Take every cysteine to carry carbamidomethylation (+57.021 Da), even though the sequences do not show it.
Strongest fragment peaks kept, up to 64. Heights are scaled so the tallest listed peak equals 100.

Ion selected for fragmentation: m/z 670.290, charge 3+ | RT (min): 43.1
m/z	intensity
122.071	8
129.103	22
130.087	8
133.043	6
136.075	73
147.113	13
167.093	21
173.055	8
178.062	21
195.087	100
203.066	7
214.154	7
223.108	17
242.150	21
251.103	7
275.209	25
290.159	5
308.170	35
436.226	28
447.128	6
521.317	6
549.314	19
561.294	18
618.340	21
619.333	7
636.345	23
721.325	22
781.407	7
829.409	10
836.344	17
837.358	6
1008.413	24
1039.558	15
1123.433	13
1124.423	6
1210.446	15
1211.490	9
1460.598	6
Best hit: GHIQLSYSDGDDCGNDKK
Match confidence: 0.99
Modifications: only the fixed ones
Formula: C81H125N25O33S
Theoretical neutral mass: 2007.8592 Da
Bond coverage: 13 of 17
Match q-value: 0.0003
Source protein: Cation-independent mannose-6-phosphate receptor (Igf2r, G3V824)
Protein's organism: Rattus norvegicus
Annotated peaks:
mz,ion
129.103,y(1)-H2O
130.087,y(1)-NH3
133.043,imm. C(cam)
136.075,imm. Y
147.113,y(1)
167.093,a(2)
173.055,int(DG)
195.087,b(2)
203.066,int(SD)
214.154,int(IQ-CO)
223.108,int(SY-CO)
242.150,int(IQ)
251.103,int(SY)
275.209,y(2)
290.159,b(3)-H2O
308.170,b(3)
436.226,b(4)
447.128,int(DCGN)
521.317,a(5)
549.314,b(5)
561.294,y(5)
618.340,b(6)-H2O
636.345,b(6)
721.325,y(6)
781.407,b(7)-H2O
836.344,y(7)
1008.413,y(9)
1123.433,y(10)
1210.446,y(11)

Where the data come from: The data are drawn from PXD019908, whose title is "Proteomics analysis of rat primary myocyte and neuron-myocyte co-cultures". organism=Rattus norvegicus. The proteins had been digested by trypsin. The mass spectrometer used for acquisition was Q Exactive.